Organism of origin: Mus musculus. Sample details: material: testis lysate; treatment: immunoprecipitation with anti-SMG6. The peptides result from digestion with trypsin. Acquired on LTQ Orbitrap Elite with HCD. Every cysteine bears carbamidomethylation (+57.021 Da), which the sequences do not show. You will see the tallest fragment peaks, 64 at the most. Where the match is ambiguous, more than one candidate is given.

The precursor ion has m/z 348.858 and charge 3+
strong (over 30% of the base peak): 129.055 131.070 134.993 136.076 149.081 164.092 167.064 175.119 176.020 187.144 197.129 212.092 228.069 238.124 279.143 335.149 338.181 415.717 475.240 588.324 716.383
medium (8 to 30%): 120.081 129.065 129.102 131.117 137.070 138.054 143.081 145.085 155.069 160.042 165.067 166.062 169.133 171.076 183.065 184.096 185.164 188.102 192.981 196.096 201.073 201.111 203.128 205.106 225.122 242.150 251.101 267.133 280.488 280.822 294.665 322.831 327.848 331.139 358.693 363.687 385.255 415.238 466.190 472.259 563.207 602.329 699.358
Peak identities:
| m/z | ion |
|---|---|
| 338.181 | y2+ +RY |
| 475.240 | y3+ +H |
| 238.124 | y3++ |
| 588.324 | y4+ +L |
| 294.665 | y4++ |
| 716.383 | y5+ +Q |
| 358.693 | y5++ |
| 415.238 | y6++ +L |
| 699.358 | y5-NH3+ |
| 188.102 | a2+ |
| 136.076 | immonium Y |
Proposed sequence: NTLQLHRY
Posterior probability: 99%
Modifications: none
Calculated mass: 1043.5512 Da
Backbone bonds with an ion: 5 of 7
Protein: Large ribosomal subunit protein eL15 (Rpl15, Q9CZM2)
Location: 196-203
Organism: Mus musculus
Measured neutral mass: 1043.552 Da
Peptide ends: one end was not made by the enzyme